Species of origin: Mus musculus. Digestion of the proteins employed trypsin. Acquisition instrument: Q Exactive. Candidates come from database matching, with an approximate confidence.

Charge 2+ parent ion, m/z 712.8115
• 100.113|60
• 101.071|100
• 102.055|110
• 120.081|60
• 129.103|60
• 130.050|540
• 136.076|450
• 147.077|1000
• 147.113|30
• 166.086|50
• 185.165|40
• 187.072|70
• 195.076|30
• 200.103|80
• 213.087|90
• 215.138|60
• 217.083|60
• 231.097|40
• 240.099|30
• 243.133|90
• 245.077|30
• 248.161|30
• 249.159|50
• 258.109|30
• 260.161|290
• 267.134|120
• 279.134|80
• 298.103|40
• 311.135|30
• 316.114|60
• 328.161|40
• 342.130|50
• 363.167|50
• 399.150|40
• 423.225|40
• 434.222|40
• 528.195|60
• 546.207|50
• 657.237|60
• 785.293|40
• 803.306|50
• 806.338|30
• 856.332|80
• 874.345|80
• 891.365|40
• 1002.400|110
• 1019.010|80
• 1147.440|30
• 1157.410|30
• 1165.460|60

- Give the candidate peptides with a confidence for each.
  ETEGEEQAQYLQ (secure)

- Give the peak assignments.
  147.08 -> y1 | 130.05 -> y1-NH3 | 136.08 -> Imm-Y | 260.16 -> y2 | 102.06 -> a1 | 1002.40 -> b9 | 101.07 -> Imm-Q | 213.09 -> b2-H2O | 243.13 -> y2-NH3 | 200.10 -> int QA | 856.33 -> b8-H2O | 874.35 -> b8 | 187.07 -> int EG | 316.11 -> int EGE | 528.20 -> b5-H2O | 657.24 -> b6-H2O | 1165.46 -> b10 | 342.13 -> b3-H2O | 363.17 -> int AQY | 546.21 -> b5 | 803.31 -> b7 | 231.10 -> b2 | 298.10 -> int EGE-H2O | 328.16 -> int QAQ | 399.15 -> b4-H2O | 423.23 -> y3 | 785.29 -> b7-H2O | 240.10 -> int EQ-H2O | 258.11 -> int EQ

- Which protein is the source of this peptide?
  Potassium voltage-gated channel subfamily A member 2 (Kcna2, P63141), residues 420 to 431.

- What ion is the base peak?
  The peak at m/z 147.077 is the ion y1, which here means the last residue (Q), charge 1+.